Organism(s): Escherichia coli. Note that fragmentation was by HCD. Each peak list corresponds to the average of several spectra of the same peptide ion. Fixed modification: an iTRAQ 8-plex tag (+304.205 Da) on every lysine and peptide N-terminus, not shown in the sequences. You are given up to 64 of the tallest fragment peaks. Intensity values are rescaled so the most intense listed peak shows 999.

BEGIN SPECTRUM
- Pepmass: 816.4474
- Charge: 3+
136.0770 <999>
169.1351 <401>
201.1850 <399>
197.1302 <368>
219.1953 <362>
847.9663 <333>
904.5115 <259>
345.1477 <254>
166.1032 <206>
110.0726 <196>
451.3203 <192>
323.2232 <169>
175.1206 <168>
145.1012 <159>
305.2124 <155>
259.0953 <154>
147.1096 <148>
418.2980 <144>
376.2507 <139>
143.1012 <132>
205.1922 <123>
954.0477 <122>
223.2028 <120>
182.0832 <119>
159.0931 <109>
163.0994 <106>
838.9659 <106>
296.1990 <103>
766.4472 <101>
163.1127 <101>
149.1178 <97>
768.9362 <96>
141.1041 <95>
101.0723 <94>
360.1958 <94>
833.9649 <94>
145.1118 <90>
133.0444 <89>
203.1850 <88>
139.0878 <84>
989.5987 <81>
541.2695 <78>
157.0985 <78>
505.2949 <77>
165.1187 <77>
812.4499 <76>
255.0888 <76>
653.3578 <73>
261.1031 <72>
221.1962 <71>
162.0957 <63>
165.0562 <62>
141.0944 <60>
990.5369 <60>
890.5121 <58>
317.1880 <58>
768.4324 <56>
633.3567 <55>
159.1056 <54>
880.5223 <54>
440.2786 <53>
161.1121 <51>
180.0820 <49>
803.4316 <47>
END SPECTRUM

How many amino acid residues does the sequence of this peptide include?
It has 16 residues.

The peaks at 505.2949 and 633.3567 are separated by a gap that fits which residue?
The residue matching the gap of 128.0618 is glutamine (Q), residue mass 128.0586.

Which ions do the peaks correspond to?
m/z 182.0832: y1 +Y
m/z 345.1477: y2 +Y
m/z 541.2695: y4 +PV
m/z 376.2507: b1 +A
m/z 505.2949: b2 +E
m/z 633.3567: b3 +Q
m/z 768.9362: b8^2+
m/z 812.4499: b9^2+ +S
m/z 847.9663: b10^2+ +A
m/z 904.5115: b11^2+ +I
m/z 954.0477: b12^2+ +V
m/z 838.9659: b10-H2O^2+
m/z 296.1990: VPV internal
m/z 360.1958: PVY internal
m/z 101.0723: imm. Q
m/z 136.0770: imm. Y
m/z 305.2124: cleaved tag

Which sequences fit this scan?
AEQQLDKDSAIVPVYY [confident, 99%]

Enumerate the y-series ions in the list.
y1, y2 and y4.

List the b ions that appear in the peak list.
b1, b2, b3, b8, b9, b10, b11 and b12.